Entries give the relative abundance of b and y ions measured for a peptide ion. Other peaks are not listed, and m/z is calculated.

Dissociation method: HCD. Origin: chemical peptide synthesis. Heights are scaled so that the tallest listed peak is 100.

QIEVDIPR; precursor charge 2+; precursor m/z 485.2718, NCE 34
175.119; 68 <y1>
242.150; 8 <b2>
272.172; 65 <y2>
371.193; 4 <b3>
385.256; 79 <y3>
500.283; 62 <y4>
599.351; 47 <y5>
728.394; 100 <y6>
841.478; 10 <y7>

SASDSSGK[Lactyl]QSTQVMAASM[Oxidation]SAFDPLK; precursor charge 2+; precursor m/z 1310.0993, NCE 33
147.113; 9 <y1>
159.076; 11 <b2>
357.250; 100 <y3>
472.277; 25 <y4>
619.345; 14 <y5>
690.382; 16 <y6>
777.414; 21 <y7>
1011.482; 22 <y9>
1082.519; 21 <y10>
1153.556; 34 <y11>
1284.596; 27 <y12>
1383.665; 18 <y13>

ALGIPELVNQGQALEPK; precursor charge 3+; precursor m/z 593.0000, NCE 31
185.128; 46 <b2>
187.108; 3 <y3++>
242.150; 100 <b3>
244.166; 69 <y2>
355.234; 18 <b4>
373.208; 19 <y3>
435.738; 8 <y8++>
452.287; 2 <b5>
486.292; 13 <y4>
557.329; 17 <y5>
581.329; 7 <b6>
711.883; 8 <y13++>
742.409; 24 <y7>
768.425; 11 <y14++>
793.482; 2 <b8>
870.468; 8 <y8>
984.511; 21 <y9>
1083.579; 10 <y10>
1196.663; 6 <y11>
1220.663; 2 <b12>
1291.700; 2 <b13>
1404.785; 2 <b14>

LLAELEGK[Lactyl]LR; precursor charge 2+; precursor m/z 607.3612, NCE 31
175.119; 44 <y1>
227.175; 100 <b2>
288.203; 11 <y2>
298.213; 24 <b3>
337.695; 2 <y5++>
394.237; 10 <y6++>
427.255; 26 <b4>
458.759; 1 <y7++>
488.319; 4 <y3>
494.277; 2 <y8++>
540.339; 1 <b5>
545.341; 75 <y4>
674.383; 97 <y5>
787.467; 100 <y6>
916.510; 33 <y7>
926.519; 1 <b8>
987.547; 70 <y8>
1100.631; 2 <y9>

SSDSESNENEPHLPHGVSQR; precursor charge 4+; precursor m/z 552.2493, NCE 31
175.071; 75 <b2>
175.119; 33 <y1>
290.098; 24 <b3>
342.183; 17 <y6++>
344.190; 5 <y9+++>
376.540; 9 <y10+++>
377.130; 3 <b4>
390.210; 23 <y3>
390.709; 24 <y7++>
447.251; 4 <y8++>
489.278; 10 <y4>
506.173; 5 <b5>
515.781; 15 <y9++>
538.597; 7 <y14+++>
546.299; 14 <y5>
564.307; 100 <y10++>
567.608; 11 <y15+++>
628.828; 1 <y11++>
677.959; 12 <b19+++>
677.975; 12 <y18+++>
685.850; 41 <y12++>
750.371; 36 <y13++>
780.411; 88 <y7>
807.393; 34 <y14++>
836.290; 10 <b8>
850.909; 45 <y15++>
893.495; 15 <y8>
958.946; 2 <y17++>
1016.459; 5 <y18++>
1030.554; 3 <y9>
1127.607; 7 <y10>

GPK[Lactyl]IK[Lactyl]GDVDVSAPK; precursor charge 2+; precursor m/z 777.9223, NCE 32
147.113; 56 <y1>
155.081; 15 <b2>
244.166; 23 <y2>
315.203; 4 <y3>
355.198; 100 <b3>
358.203; 1 <y7++>
402.235; 5 <y4>
470.261; 6 <b8++>
501.303; 8 <y5>
527.774; 1 <b9++>
600.827; 1 <y11++>
616.330; 2 <y6>
620.825; 1 <b11++>
668.398; 3 <b5>
700.885; 1 <y12++>
715.398; 2 <y7>
749.412; 2 <y13++>
830.425; 1 <y8>
840.446; 1 <b7>
887.447; 18 <y9>
1054.542; 1 <b9>
1087.563; 22 <y10>
1153.610; 1 <b10>
1200.647; 10 <y11>
1240.642; 1 <b11>
1311.679; 1 <b12>